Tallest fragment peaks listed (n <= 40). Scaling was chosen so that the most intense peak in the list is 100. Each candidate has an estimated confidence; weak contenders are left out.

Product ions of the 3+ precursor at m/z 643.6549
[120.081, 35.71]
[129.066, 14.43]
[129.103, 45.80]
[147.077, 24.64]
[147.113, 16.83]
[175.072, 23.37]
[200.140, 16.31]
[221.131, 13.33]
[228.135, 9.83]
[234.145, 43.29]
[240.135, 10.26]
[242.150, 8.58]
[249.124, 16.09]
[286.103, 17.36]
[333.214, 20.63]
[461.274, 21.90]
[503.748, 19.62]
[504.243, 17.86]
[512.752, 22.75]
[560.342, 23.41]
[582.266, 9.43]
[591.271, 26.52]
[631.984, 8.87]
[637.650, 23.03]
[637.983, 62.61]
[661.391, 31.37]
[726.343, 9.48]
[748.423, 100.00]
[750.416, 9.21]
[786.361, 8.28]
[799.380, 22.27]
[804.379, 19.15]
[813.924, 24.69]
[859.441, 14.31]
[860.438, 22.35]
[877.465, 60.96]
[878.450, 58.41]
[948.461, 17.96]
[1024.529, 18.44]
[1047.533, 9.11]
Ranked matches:
- SSEKEKDTFESTVQVSK: high, 99%
Chemical formula: C81H133N21O33; Calculated monoisotopic mass: 1927.9375 Da; Bonds covered: 11 of 16; Protein match: Phosphatidylinositol-3,5-bisphosphate 3-phosphatase MTMR14 (MTMR14, Q8NCE2); Protein positions: 96-112; Observed mass: 1927.943 Da
Ions assigned: 147.113: y1, 234.145: y2, 333.214: y3, 461.274: y4, 560.342: y5, 661.391: y6, 748.423: y7, 877.465: y8, 1024.529: y9, 175.072: b2, 804.379: b7, 591.271: b10(2+), 129.103: y1-H2O, 860.438: y8-NH3, 286.103: b3-H2O, 786.361: b7-H2O, 582.266: b10-H2O(2+), 147.077: a2, 637.650: prec-H2O(3+), 637.983: prec-NH3(3+), 200.140: internal VQ-CO, 221.131: internal TF-CO, 228.135: internal VQ, 249.124: internal TF, 120.081: immonium F

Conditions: Sample source (organism): Homo sapiens. The experiment used HCD for fragmentation.